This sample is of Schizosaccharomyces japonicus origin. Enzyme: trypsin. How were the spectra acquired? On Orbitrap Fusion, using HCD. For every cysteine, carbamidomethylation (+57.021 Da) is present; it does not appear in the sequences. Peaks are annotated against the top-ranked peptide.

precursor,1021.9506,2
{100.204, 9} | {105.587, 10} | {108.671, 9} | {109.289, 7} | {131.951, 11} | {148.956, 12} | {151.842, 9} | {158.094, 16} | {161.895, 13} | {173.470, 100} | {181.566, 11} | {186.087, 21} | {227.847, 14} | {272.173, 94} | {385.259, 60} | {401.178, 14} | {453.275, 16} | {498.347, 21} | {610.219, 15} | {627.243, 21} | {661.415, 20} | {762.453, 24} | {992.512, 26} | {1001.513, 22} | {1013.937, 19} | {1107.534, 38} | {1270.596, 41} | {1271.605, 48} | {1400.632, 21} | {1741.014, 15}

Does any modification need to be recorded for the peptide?
Nope.

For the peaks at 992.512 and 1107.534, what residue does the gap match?
The separation is 115.022, consistent with aspartate (D) at residue mass 115.027.

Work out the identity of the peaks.
* 158.094 = a2
* 186.087 = b2
* 272.173 = y2
* 385.259 = y3
* 401.178 = b4
* 498.347 = y4
* 627.243 = b6-17
* 661.415 = y5
* 762.453 = y6
* 992.512 = y8
* 1107.534 = y9
* 1270.596 = y10
* 1271.605 = y10 isotope

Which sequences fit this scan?
- NANTNEEYDDDTYIIPR 0.99

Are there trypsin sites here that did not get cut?
Count: 0.